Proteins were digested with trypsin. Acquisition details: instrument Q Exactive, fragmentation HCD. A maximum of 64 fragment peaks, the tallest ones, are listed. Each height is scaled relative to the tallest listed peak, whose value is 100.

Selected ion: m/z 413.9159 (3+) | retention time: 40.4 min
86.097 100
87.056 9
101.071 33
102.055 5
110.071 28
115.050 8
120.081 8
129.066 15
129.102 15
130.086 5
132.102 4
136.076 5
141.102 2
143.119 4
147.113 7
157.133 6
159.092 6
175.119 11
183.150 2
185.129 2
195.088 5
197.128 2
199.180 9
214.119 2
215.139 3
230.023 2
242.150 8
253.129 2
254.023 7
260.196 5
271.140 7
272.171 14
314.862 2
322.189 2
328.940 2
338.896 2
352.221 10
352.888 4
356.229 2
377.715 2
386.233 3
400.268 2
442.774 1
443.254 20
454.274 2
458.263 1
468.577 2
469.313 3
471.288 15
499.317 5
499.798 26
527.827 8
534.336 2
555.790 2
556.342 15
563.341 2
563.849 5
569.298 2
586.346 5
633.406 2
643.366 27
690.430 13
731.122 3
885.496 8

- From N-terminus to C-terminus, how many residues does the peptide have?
  It contains 10 residues.

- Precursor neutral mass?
  Subtract 1.00728 from the m/z and multiply the result by 3: 1238.726 Da.

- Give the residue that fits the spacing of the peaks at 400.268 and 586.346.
  Gap of 186.078 observed, consistent with residue mass 186.079 for tryptophan (W).

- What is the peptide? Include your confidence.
  GALLK[GG]GWKPR
Conf.: very strong

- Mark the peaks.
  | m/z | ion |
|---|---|
| 86.097 | imm L/I |
| 101.071 | a2 |
| 643.366 | y5 |
| 499.798 | y7 2+ |
| 443.254 | y6 2+ |
| 129.066 | b2 |
| 556.342 | y8 2+ |
| 272.171 | y2 |
| 175.119 | y1 |
| 885.496 | y6 |
| 242.150 | b3 |
| 157.133 | int AL-CO |
| 159.092 | imm W |
| 586.346 | y4 |
| 469.313 | int LLK[GG] |
| 322.189 | y5 2+ |
| 185.129 | int AL |
| 356.229 | int LK[GG] |
| 400.268 | y3 |

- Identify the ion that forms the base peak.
  m/z 86.097 is identified as imm L/I, representing the immonium ion of leucine or isoleucine.